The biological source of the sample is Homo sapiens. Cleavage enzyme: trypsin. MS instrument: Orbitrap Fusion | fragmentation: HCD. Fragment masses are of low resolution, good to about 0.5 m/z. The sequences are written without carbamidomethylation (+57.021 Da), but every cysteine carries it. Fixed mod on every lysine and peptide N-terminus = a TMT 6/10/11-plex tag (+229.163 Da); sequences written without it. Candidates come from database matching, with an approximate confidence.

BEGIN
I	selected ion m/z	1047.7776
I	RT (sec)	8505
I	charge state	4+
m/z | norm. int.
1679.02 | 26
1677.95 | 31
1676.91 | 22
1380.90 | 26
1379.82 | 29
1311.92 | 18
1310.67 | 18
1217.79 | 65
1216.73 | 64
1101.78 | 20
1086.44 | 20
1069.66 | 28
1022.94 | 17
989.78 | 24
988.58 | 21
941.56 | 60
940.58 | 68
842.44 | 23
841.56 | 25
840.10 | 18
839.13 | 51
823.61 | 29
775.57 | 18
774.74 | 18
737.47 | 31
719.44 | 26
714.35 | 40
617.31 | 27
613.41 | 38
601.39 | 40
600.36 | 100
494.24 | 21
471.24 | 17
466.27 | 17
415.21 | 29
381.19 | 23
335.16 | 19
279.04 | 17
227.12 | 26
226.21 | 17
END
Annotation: {"613.41": "y5", "714.35": "y6 +T", "940.58": "y8 +PE", "1069.66": "y9 +E", "1310.67": "y12 +GAL", "1676.91": "y16", "839.13": "y16²⁺", "600.36": "b4", "841.56": "b7 +PGS", "988.58": "b8 +F", "1101.78": "b9 +L", "1216.73": "b10 +D", "1379.82": "b11 +Y", "823.61": "b7-H2O", "601.39": "b4+i", "1380.90": "b11+i"}
Leading candidate: GLAEPGSFLDYPSTEPQPGPELPPGDGALEPETPMLPR
Confidence: fairly high, 90%
Next best: none close
Mods: only the fixed ones
Calculated mass: 4187.0612 Da
Precursor mass error: +4.8 ppm
Explained intensity: 50%
Cleavages seen: 12 of 37
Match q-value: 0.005
Species: Homo sapiens
Precursor neutral mass: 4187.081 Da